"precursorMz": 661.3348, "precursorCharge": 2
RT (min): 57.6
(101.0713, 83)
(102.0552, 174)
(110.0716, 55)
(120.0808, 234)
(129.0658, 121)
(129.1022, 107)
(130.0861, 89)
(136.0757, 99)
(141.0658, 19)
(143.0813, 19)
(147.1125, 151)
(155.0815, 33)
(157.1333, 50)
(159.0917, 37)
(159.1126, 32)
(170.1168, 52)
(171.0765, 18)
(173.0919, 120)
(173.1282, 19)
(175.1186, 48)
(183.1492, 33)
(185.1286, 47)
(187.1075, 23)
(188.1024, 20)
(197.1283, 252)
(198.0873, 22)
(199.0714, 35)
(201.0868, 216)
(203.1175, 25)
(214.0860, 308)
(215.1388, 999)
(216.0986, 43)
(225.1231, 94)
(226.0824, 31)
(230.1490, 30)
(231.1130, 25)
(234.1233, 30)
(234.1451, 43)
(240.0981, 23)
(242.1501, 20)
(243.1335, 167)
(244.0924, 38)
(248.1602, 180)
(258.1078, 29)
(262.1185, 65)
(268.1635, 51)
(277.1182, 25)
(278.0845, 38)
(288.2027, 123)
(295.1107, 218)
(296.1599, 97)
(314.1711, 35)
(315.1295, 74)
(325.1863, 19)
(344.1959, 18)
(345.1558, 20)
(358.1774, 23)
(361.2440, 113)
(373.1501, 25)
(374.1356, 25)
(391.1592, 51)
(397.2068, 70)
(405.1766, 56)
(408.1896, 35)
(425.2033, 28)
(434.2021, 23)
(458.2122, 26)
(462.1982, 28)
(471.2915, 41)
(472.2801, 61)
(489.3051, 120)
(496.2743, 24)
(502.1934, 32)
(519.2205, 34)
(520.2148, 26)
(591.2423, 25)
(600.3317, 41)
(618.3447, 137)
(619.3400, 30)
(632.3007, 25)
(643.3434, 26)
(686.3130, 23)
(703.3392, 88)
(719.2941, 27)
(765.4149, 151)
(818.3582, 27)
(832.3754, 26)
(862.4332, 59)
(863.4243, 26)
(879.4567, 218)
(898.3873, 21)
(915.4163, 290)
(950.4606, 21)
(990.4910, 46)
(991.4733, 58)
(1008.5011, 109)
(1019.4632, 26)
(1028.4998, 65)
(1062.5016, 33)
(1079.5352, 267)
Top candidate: EIAENFEQLTK
Estimated confidence: 99%
Error: -0.8 ppm | Bonds covered: 9 of 10 | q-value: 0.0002 | Protein match: U3 small nucleolar ribonucleoprotein protein MPP10 (Dmel\CG13097, Q9VLK1) | Residues: 15-25 | Residues whose order the peaks leave open: E1-I2
Annotated peaks: 147.1125 = y1, 248.1602 = y2, 361.2440 = y3, 489.3051 = y4, 618.3447 = y5, 765.4149 = y6, 879.4567 = y7, 1008.5011 = y8, 1079.5352 = y9, 243.1335 = b2, 314.1711 = b3, 129.1022 = y1-H2O, 130.0861 = y1-NH3, 230.1490 = y2-H2O, 471.2915 = y4-H2O, 472.2801 = y4-NH3, 600.3317 = y5-H2O, 862.4332 = y7-NH3, 990.4910 = y8-H2O, 991.4733 = y8-NH3, 1062.5016 = y9-NH3, 225.1231 = b2-H2O, 296.1599 = b3-H2O, 425.2033 = b4-H2O, 686.3130 = b6-H2O, 102.0552 = a1, 215.1388 = a2, 157.1333 = internal IA-CO, 173.0919 = internal AE-CO, 185.1286 = internal IA, 201.0868 = internal AE, 216.0986 = internal EN-CO, 226.0824 = internal EN-H2O, 234.1233 = internal NF-CO, 240.0981 = internal EQ-H2O, 242.1501 = internal QL, 244.0924 = internal EN, 258.1078 = internal EQ, 262.1185 = internal NF, 277.1182 = internal FE, 315.1295 = internal AEN, 373.1501 = internal ENF-H2O, 391.1592 = internal ENF, 405.1766 = internal FEQ, 462.1982 = internal AENF, 519.2205 = internal NFEQ, 101.0713 = imm Q, 120.0808 = imm F

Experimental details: Taxon: Drosophila melanogaster. Protein digestion was performed with trypsin. Instrument used: Q Exactive. Fragmentation used: HCD.